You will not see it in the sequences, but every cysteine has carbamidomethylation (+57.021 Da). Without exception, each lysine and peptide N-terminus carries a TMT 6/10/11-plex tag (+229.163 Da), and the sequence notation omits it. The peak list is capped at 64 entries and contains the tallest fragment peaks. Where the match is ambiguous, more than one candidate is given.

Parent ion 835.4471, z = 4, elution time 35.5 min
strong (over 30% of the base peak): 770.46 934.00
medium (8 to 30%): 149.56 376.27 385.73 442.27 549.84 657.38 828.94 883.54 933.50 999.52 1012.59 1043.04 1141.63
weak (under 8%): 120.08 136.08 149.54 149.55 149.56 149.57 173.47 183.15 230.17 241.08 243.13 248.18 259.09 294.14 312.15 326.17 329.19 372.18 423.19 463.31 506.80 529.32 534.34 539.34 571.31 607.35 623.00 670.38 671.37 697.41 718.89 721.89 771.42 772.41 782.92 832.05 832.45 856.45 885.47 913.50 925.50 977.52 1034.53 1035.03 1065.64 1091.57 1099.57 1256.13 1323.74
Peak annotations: 136.08 = Imm-Y, 230.17 = intact tag, 241.08 = int(EE-H2O), 243.13 = int(IE), 259.09 = int(EE), 326.17 = int(PID), 372.18 = int(IEE), 376.27 = y1, 529.32 = b3, 539.34 = y2, 549.84 = y5²⁺, 607.35 = y6²⁺, 623.00 = y12³⁺, 657.38 = b4, 670.38 = y3, 721.89 = y8²⁺, 770.46 = b5, 771.42 = y9²⁺, 828.94 = y10²⁺, 883.54 = b6, 885.47 = y11²⁺, 934.00 = y12²⁺, 999.52 = y13²⁺, 1012.59 = b7, 1034.53 = y14-NH3²⁺, 1035.03 = y14-NH3²⁺ 13C, 1043.04 = y14²⁺, 1099.57 = y15²⁺, 1141.63 = b8, 1323.74 = b10-H2O
Best match: DALQIIEEISMPIDVNDDKAMYK (99%)
Elemental formula: C139[13C]12H247N30[15N]3O46S2
Calculated mass: 3337.7758 Da
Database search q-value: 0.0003
Species: Chaetomium thermophilum
Observed mass: 3337.759 Da

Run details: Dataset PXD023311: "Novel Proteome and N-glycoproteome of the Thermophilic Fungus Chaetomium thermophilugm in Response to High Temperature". The sample comes from Thermochaetoides thermophila. enzyme=trypsin. Fragment spectra were generated by HCD and measured on Q Exactive Plus.